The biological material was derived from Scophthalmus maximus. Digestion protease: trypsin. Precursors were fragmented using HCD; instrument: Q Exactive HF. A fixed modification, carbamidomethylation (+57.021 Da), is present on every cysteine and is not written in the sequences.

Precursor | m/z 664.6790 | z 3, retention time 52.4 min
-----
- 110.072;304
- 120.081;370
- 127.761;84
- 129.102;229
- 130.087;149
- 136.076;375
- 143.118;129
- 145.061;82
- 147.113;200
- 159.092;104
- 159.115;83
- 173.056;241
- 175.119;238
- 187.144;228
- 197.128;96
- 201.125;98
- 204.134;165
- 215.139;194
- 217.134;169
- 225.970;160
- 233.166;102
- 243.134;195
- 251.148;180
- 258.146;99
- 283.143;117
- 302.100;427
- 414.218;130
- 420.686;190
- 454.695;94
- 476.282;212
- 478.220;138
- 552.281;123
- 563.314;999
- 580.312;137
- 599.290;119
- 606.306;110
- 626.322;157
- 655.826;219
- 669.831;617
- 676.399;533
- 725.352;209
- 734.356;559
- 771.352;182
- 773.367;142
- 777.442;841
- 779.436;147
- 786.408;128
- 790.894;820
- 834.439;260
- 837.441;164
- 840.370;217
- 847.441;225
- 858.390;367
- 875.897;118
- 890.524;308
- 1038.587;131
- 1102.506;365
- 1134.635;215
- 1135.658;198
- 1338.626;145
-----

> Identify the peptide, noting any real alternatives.
IHYENNSPFLTISSITR
Assignment confidence: 99%

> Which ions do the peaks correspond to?
563.314 y5, 777.442 y7, 676.399 y6, 136.076 imm(Y), 120.081 imm(F), 858.390 b7, 1102.506 b9, 890.524 y8, 110.072 imm(H), 175.119 y1, 187.144 LT-CO internal, 840.370 b7-H2O, 1134.635 y10, 476.282 y4, 215.139 LT internal, 420.686 b7-H2O++, 771.352 b6, 251.148 b2, 478.220 b8++, 414.218 b3, 599.290 b10-H2O++, 201.125 IS internal, 197.128 LT-H2O internal

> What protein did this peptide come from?
Dolichyl-diphosphooligosaccharide--protein glycosyltransferase subunit 1 (F2P81_013008, A0A6A4STM7), residues 212 to 228 (shared; other genes: 1).

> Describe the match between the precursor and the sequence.
Referenced to the computed m/z of 664.6777, the error is +2.0 ppm.